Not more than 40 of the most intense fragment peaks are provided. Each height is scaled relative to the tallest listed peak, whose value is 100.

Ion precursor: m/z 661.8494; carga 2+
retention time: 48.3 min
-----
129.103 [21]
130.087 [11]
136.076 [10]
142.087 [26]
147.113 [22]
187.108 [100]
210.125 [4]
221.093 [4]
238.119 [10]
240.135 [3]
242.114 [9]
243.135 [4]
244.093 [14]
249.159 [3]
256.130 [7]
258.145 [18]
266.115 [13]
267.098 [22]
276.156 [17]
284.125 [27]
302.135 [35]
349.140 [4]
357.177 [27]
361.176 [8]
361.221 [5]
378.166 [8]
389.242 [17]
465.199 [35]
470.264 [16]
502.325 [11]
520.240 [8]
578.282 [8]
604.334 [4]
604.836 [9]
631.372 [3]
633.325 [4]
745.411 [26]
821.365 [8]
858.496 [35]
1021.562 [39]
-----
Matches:
  DK(cm)YINELLEK (0.75)
Precursor neutral mass: 1321.684 Da
Assigned peaks:
129.103  y1-H2O+
130.087  y1-NH3+
136.076  imm Y
147.113  y1+
243.135  internal EL
244.093  internal NE
258.145  y2-H2O+
276.156  y2+
284.125  b2-H2O+
302.135  b2+
357.177  internal INE
389.242  y3+
465.199  b3+
470.264  internal INEL
502.325  y4+
520.240  internal YINE
578.282  b4+
604.334  y9++
631.372  y5+
745.411  y6+
821.365  b6+
858.496  y7+
1021.562  y8+

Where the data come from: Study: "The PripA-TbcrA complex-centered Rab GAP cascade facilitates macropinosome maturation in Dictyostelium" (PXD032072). The origin of the sample is Dictyostelium discoideum. The proteins underwent trypsin digestion. Acquisition details: instrument Q Exactive, fragmentation HCD.